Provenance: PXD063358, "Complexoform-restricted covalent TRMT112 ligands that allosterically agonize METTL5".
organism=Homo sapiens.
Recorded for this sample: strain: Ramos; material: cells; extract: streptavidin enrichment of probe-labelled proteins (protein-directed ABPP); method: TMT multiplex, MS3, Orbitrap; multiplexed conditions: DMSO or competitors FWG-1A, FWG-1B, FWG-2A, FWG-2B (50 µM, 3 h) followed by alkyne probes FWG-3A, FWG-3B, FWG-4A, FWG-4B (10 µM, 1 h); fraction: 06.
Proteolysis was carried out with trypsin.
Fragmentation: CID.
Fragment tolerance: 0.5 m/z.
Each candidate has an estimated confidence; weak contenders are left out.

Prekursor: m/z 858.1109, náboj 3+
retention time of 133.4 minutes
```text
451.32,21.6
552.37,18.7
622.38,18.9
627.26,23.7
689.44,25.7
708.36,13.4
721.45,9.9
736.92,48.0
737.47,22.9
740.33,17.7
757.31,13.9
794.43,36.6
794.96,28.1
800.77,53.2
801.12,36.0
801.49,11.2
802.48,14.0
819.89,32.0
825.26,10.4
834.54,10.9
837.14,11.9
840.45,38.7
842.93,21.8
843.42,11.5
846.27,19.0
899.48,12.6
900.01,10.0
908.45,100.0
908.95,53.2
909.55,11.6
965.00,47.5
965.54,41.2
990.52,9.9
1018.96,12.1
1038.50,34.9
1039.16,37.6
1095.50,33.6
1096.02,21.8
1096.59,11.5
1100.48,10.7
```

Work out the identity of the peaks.
y14++ (908.45) | y19+++ (800.77) | y11++ (736.92) | y15++ (965.00) | y12++ (794.43) | y16++ (1038.50) | y17++ (1095.50) | y20+++ (819.89) | y3 (689.44) | b6-NH3 (627.26) | y1 (451.32) | y8++ (622.38) | y2 (552.37) | b7-NH3 (740.33) | y4 (802.48) | b7 (757.31) | y10++ (708.36) | b10 (1100.48)

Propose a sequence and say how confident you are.
DGPLNM(+15.99)ILDDGGDLTNLIHTK(+304.21), 99%

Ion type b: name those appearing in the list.
b7 and b10.

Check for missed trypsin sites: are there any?
Count: 0.